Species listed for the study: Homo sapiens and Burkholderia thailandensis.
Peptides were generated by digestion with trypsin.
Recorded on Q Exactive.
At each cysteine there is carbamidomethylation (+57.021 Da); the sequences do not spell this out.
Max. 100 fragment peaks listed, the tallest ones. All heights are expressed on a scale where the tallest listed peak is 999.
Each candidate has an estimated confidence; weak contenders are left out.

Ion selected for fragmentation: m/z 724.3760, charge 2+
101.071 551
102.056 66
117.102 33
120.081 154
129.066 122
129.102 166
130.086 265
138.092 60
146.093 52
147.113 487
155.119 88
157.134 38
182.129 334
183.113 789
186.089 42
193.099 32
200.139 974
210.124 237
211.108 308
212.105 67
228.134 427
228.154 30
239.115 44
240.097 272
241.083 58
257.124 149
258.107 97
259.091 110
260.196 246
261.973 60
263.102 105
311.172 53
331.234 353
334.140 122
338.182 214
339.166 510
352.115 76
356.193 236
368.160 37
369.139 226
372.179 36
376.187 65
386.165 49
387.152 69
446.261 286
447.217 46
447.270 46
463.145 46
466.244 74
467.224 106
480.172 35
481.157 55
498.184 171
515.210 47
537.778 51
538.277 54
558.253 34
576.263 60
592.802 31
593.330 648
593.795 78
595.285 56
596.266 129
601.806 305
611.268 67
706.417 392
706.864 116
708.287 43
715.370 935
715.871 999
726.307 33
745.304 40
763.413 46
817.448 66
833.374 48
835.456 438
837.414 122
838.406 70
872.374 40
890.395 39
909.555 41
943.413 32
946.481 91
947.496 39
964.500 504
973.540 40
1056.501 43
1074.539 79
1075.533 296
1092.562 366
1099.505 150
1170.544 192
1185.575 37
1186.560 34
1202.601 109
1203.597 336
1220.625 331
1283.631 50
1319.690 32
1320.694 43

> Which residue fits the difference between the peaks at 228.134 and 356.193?
Spacing 128.059 -> glutamine (Q), residue mass 128.059.

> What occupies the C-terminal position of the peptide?
Lysine (K)

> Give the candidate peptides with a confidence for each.
QVQQEEIFDAIK
P(correct): 99%
Competing matches: n/a

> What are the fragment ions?
101.071 → a1
102.056 → imm. E
120.081 → imm. F
129.102 → y1-18
130.086 → y1-17
147.113 → y1
200.139 → a2
210.124 → b2-18
211.108 → b2-17
228.134 → b2
240.097 → internal QE-18
241.083 → internal EE-18
257.124 → internal QQ
258.107 → internal QE
259.091 → internal EE
260.196 → y2
263.102 → internal FD
331.234 → y3
334.140 → internal FDA
338.182 → b3-18
339.166 → b3-17
356.193 → b3
368.160 → internal QQE-18
369.139 → internal QEE-18
372.179 → internal EEI
376.187 → internal IFD
386.165 → internal QQE
387.152 → internal QEE
446.261 → y4
466.244 → b4-18
467.224 → b4-17
515.210 → internal QQEE
537.778 → y9-18(2+)
538.277 → y9-18(2+) iso1
593.330 → y5
595.285 → b5-18
596.266 → b5-17
601.806 → y10-18(2+)
706.417 → y6
715.370 → precursor-18(2+)
715.871 → precursor-18(2+) iso1
817.448 → y7-18
835.456 → y7
837.414 → b7-18
946.481 → y8-18
964.500 → y8
1074.539 → y9-18
1075.533 → y9-17
1092.562 → y9
1099.505 → b9-18
1170.544 → b10-18
1202.601 → y10-18
1203.597 → y10-17
1220.625 → y10
1283.631 → b11-18
1319.690 → y11
1320.694 → y11 iso1